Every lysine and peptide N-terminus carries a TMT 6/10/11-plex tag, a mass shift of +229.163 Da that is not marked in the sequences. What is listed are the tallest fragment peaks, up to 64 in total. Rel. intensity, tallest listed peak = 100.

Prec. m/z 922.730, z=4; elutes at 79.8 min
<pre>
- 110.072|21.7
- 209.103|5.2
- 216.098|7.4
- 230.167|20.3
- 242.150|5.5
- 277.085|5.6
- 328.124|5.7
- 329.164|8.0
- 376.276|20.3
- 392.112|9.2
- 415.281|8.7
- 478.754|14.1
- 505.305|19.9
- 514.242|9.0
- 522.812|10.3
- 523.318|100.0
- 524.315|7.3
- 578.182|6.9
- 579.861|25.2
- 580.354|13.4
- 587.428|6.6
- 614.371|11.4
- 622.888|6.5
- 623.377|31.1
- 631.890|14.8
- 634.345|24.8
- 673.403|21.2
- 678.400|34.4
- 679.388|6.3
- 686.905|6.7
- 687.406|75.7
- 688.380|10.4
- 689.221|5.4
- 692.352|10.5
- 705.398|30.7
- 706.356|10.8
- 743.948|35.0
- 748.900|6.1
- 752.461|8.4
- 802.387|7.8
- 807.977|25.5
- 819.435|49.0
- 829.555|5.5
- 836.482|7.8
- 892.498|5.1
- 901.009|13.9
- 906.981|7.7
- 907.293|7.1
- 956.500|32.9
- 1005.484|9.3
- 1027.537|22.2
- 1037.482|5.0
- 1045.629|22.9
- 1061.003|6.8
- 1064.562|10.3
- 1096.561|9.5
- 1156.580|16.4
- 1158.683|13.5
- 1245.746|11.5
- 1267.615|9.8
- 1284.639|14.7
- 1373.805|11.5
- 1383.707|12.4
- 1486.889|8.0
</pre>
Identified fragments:
* 376.28 = y1 +K
* 705.40 = y4 +AEE
* 819.44 = y5 +N
* 956.50 = y6 +H
* 478.75 = y6^2
* 1027.54 = y7 +A
* 1156.58 = y8 +E
* 1284.64 = y9 +Q
* 1383.71 = y10 +V
* 692.35 = y10^2
* 748.90 = y11^2 +I
* 1037.48 = y16^2
* 587.43 = b1 +K
* 829.56 = b3 +LE
* 415.28 = b3^2
* 1045.63 = b5 +TD
* 523.32 = b5^2
* 579.86 = b6^2 +I
* 1245.75 = b7 +S
* 623.38 = b7^2
* 1373.81 = b8 +Q
* 687.41 = b8^2
* 1486.89 = b9 +L
* 743.95 = b9^2
* 807.98 = b10^2 +Q
* 836.48 = b11^2 +G
* 901.01 = b12^2 +E
* 1096.56 = b15^2 +M(+15.99)ED
* 1267.62 = y9-17
* 1005.48 = y16-64^2
* 614.37 = b7-18^2
* 678.40 = b8-18^2
* 892.50 = b12-17^2
* 209.10 = AH internal
* 216.10 = SQ internal
* 242.15 = QL internal
* 277.09 = EM(+15.99) internal
* 392.11 = M(+15.99)ED internal
* 110.07 = imm(H)
Ranked matches:
- KLETDISQLQGEM(+15.99)EDIVQEAHNAEEK | firm, 99%
PTMs: oxidation on M13
Chemical formula: C148[13C]12H262N37[15N]3O56S
Matched intensity: 74%
Backbone bonds with an ion: 19 of 25
Protein: Myosin-1 (MYH1, Q8MJV0)
Species: Equus caballus
Stretches of unproven order: L2-E3, T4-D5, M13-D15, A23-E25

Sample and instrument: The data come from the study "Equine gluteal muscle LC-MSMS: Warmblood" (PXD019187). Biological source: Equus caballus. Conditions of this sample: strain: Warmblood; material: gluteus medius muscle; mixed groups: myofibrillar myopathy and control horses in one TMT10 set; extract: RIPA buffer protein extract, tryptic peptides. Protease for the digest: trypsin. Acquisition was done on Q Exactive HF.